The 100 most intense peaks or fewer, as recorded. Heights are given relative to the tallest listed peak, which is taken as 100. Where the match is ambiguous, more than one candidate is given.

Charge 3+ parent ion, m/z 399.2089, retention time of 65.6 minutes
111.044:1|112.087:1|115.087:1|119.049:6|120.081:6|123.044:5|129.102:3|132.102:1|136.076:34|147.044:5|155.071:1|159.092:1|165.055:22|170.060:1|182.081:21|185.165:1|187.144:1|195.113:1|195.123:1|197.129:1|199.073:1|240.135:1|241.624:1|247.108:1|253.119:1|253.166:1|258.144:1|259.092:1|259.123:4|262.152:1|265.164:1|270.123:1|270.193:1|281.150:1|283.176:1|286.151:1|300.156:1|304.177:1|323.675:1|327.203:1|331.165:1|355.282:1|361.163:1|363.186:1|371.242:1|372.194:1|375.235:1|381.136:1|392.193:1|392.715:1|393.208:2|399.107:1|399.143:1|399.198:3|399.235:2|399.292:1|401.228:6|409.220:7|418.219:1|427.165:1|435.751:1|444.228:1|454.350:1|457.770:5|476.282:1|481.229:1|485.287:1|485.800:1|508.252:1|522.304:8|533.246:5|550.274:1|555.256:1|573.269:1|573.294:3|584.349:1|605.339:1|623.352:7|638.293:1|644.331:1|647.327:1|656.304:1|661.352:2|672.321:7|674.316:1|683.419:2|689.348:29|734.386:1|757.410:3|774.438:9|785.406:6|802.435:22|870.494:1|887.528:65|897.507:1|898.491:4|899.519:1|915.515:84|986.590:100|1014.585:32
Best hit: KEWETIRSF (90%)
PTMs: none | Bond coverage: 6 of 8 | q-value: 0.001 | Species: Homo sapiens | Stretches of unproven order: K1-E2, S8-F9
Peak annotations:
mz,ion
112.087,immonium R-NH3
120.081,immonium F
159.092,immonium W
240.135,b2-H2O
253.119,y2
258.144,b2
392.193,y3-NH3
393.208,precursor-H2O 3+
409.220,y3
444.228,b3
522.304,y4
555.256,b4-H2O
573.269,b4
605.339,y5-H2O
623.352,y5
656.304,b5-H2O
674.316,b5
734.386,y6-H2O

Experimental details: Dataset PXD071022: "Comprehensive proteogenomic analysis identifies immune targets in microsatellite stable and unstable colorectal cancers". The biological material was derived from Homo sapiens. The sample: material: primary tumor tissue (large intestine); clinical group: colorectal adenocarcinoma; extract: HLA class I peptides (W6/32 immunoprecipitation). The experiment did not involve protease digestion of the sample. Note that the instrument was Orbitrap Ascend.